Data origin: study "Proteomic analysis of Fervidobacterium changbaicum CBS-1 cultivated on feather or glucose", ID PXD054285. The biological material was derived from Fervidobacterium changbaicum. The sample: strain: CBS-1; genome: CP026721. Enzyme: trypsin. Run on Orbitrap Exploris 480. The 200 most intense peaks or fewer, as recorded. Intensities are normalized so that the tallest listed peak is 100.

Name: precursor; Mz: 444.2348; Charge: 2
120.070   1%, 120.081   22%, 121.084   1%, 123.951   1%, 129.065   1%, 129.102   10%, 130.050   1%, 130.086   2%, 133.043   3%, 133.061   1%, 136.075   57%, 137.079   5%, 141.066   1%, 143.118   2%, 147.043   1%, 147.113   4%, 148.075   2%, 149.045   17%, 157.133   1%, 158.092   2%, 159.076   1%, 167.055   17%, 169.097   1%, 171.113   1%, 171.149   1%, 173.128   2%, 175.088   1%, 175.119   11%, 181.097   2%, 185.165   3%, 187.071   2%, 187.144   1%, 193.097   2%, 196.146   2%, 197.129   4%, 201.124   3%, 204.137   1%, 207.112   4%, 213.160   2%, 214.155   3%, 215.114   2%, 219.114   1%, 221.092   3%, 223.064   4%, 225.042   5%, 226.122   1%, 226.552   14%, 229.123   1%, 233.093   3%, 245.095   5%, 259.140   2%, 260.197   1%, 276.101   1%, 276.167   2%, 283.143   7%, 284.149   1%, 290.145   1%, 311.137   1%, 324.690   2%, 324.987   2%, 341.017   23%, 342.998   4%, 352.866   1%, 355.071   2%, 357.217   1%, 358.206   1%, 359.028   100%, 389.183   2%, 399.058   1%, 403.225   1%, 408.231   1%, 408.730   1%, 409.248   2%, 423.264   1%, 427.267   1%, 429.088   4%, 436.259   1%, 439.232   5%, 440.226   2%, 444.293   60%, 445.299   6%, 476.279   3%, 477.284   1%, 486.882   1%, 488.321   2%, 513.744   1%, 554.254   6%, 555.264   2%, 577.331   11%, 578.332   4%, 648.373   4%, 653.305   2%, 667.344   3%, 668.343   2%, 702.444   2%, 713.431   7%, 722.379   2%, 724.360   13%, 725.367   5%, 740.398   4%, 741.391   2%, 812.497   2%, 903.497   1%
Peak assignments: 147.113 = y1, 476.279 = y4, 577.331 = y5, 740.398 = y6, 311.137 = b2, 129.102 = y1-H2O, 130.086 = y1-NH3, 722.379 = y6-H2O, 283.143 = a2, 120.081 = imm(F), 136.075 = imm(Y), 121.084 = imm(F) M+1, 137.079 = imm(Y) M+1, 284.149 = a2 M+1, 477.284 = y4 M+1, 578.332 = y5 M+1
Shortlist:
1) FYTKSNK	45%
2) other	55%
Measured neutral mass: 886.455 Da